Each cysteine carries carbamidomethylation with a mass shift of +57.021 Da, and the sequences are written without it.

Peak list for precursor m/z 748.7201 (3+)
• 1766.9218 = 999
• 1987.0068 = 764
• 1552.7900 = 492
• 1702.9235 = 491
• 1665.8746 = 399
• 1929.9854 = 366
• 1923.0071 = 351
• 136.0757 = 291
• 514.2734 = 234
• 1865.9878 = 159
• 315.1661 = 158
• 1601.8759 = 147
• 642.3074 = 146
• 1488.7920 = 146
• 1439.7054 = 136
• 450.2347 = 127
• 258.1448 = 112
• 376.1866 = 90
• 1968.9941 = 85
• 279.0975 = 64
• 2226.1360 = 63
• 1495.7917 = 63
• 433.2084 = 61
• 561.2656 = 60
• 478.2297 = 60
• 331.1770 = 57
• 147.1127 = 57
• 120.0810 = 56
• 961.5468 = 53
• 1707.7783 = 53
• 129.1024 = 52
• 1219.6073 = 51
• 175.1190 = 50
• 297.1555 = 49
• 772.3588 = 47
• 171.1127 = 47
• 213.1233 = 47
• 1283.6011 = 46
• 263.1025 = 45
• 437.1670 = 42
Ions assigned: 175.1190 [y1], 514.2734 [y5], 772.3588 [y7], 1283.6011 [y12], 642.3074 [y12++], 1439.7054 [y13], 1552.7900 [y14], 1665.8746 [y15], 1766.9218 [y16], 1929.9854 [y17], 1987.0068 [y18], 258.1448 [b3], 315.1661 [b4], 478.2297 [b5], 961.5468 [b9], 1219.6073 [y12-CH4SO], 1488.7920 [y14-CH4SO], 1601.8759 [y15-CH4SO], 1702.9235 [y16-CH4SO], 1865.9878 [y17-CH4SO], 1923.0071 [y18-CH4SO], 1968.9941 [y18-H2O], 297.1555 [b4-H2O], 561.2656 [b6-H2O], 450.2347 [a5], 171.1127 [GL internal], 136.0757 [imm Y]
Assignment: SGLGYTIIRPGPLM(ox)EEPGGQR
Certainty: 0.98
Close rivals: -
Monoisotopic mass: 2243.1369 Da; Error: +0.7 ppm; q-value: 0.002; Observed mass: 2243.138 Da; Residues the ladder does not order: S1-L3, P10-M14, P17-Q20

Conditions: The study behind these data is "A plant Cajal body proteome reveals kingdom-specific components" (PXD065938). The sample material stems from Nicotiana benthamiana. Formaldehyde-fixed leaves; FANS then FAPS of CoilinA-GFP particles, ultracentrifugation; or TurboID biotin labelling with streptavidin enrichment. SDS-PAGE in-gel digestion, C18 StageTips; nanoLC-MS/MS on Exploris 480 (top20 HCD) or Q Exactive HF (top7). The sample: material: leaf; extract: streptavidin-enriched biotinylated proteins; treatment: biotin labelling; method: Q Exactive HF, top7; pooled peak list. The proteins were cleaved with trypsin. Charge deconvolution was applied to those fragments whose charge was readable.